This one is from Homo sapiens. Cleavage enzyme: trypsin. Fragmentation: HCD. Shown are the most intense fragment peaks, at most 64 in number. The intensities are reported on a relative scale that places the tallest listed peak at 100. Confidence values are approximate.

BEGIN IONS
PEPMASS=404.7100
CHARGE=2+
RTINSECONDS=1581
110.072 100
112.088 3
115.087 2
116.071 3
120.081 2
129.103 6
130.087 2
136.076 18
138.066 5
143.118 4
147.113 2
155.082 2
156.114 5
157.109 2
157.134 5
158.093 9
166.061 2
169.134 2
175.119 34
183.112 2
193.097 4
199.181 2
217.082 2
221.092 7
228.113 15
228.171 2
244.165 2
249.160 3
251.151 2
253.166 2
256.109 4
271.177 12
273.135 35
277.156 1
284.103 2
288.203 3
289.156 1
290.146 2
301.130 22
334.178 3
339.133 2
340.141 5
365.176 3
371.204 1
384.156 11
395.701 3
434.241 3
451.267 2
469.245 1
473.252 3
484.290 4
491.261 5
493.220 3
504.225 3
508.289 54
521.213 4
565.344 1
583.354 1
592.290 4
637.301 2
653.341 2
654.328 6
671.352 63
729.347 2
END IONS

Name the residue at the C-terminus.
Arginine, R.

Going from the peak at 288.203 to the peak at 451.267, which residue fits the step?
The spacing comes out at 163.064. That corresponds to tyrosine (Y), residue mass 163.063.

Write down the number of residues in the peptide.
Length: 6 residues.

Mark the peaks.
175.12 y1 | 288.20 y2 | 451.27 y3 | 508.29 y4 | 671.35 y5 | 301.13 b2 | 521.21 b4 | 157.11 y1-H2O | 158.09 y1-NH3 | 271.18 y2-NH3 | 434.24 y3-NH3 | 491.26 y4-NH3 | 654.33 y5-NH3 | 340.14 b3-H2O | 273.14 a2 | 493.22 a4 | 395.70 precursor-H2O^2 | 193.10 int YG-CO | 221.09 int YG | 249.16 int YL-CO | 277.16 int YL | 334.18 int GYL | 384.16 int YGY | 110.07 imm. H | 112.09 imm. R-NH3 | 136.08 imm. Y

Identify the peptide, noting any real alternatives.
HYGYLR
Conf.: confident

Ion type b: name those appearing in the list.
b2 and b4.

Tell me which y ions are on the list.
y1, y2, y3, y4 and y5.